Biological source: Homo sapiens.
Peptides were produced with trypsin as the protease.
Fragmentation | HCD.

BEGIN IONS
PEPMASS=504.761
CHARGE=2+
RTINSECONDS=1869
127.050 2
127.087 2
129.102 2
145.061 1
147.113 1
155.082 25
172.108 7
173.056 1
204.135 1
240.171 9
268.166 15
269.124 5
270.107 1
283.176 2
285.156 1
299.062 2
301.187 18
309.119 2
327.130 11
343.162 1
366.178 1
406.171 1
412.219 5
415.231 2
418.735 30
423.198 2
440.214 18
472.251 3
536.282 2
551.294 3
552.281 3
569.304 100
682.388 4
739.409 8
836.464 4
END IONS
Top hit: GDPGIPGNPGK
Conf.: almost certain
Formula: C43H69N13O15
Bond coverage: 9 of 10
Protein's organism: Homo sapiens
Observed mass: 1007.507 Da
Stretches of unproven order: G1-D2
Peaks accounted for:
- y1, 147.113
- y2, 204.135
- y3, 301.187
- y4, 415.231
- y5, 472.251
- y6, 569.304
- y6^2, 285.156
- y7, 682.388
- y8, 739.409
- y9, 836.464
- y9^2, 418.735
- b2, 173.056
- b3, 270.107
- b4, 327.130
- b5, 440.214
- y1-H2O, 129.102
- y3-H2O, 283.176
- y6-NH3, 552.281
- b4-H2O, 309.119
- a2, 145.061
- a5, 412.219
- int. PG-CO, 127.087
- int. PG, 155.082
- int. PGI, 268.166
- int. PGN, 269.124
- int. PGNP, 366.178
- int. PGNPG, 423.198
- int. PGIPGN, 536.282